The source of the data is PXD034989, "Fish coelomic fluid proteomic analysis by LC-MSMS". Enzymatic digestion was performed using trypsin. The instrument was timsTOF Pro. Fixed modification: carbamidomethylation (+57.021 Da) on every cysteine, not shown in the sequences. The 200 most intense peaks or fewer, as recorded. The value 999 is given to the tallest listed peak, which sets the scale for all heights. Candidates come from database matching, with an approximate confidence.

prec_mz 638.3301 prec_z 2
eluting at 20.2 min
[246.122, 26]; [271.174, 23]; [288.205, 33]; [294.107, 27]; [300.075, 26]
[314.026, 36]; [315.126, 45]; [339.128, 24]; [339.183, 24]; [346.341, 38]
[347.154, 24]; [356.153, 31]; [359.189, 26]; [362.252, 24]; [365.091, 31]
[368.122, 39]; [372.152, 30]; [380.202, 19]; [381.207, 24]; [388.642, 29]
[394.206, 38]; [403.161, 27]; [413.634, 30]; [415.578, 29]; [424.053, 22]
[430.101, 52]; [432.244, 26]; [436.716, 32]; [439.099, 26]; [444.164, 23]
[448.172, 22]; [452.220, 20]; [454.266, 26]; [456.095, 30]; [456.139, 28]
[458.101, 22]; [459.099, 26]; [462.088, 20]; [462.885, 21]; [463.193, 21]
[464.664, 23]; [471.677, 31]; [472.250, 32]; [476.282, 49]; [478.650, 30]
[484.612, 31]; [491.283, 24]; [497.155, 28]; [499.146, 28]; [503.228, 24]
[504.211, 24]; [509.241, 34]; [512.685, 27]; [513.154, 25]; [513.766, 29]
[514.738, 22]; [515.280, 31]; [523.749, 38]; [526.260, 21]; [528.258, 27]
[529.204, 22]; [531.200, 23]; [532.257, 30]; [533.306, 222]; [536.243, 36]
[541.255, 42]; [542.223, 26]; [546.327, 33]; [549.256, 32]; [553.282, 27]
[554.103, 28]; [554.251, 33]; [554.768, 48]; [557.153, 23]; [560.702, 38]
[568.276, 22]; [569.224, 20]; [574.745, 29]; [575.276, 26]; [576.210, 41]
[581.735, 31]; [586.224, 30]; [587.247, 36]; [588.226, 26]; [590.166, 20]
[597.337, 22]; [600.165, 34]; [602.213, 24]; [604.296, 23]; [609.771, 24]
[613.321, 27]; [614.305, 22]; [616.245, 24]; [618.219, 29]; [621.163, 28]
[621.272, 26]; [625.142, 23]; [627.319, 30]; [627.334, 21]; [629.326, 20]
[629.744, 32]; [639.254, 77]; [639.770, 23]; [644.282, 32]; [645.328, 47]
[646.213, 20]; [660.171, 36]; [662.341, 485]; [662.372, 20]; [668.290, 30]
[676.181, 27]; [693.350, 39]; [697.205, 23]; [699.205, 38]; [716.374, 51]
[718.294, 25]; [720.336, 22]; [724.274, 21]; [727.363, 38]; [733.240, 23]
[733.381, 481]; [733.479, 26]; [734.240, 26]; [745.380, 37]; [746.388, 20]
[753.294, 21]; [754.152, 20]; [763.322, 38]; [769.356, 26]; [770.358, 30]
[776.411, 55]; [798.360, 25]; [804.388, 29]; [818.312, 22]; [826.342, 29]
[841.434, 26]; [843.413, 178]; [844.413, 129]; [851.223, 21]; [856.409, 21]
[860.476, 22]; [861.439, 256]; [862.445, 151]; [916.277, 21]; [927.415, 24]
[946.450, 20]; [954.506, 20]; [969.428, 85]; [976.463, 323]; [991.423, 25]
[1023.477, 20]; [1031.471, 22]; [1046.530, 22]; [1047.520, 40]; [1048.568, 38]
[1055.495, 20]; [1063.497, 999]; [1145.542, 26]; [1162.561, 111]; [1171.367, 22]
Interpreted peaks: 288.205 (y2), 476.282 (y4), 533.306 (y5), 662.341 (y6), 733.381 (y7), 861.439 (y8), 976.463 (y9), 1063.497 (y10), 532.257 (y10²⁺), 1162.561 (y11), 614.305 (b6), 271.174 (y2-NH3), 645.328 (y6-NH3), 843.413 (y8-H2O), 523.749 (y10-NH3²⁺), 1145.542 (y11-NH3), 629.326 (p-H2O²⁺), 315.126 (int DQA), 359.189 (int GSTI), 844.413 (y8-H2O+i), 862.445 (y8+i)
Proposed peptide: IVSDQAEGSTIR - 0.99
Error: -0.8 ppm; Explained intensity: 48%; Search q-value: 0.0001; Order taken from the database: S9-T10, I11-R12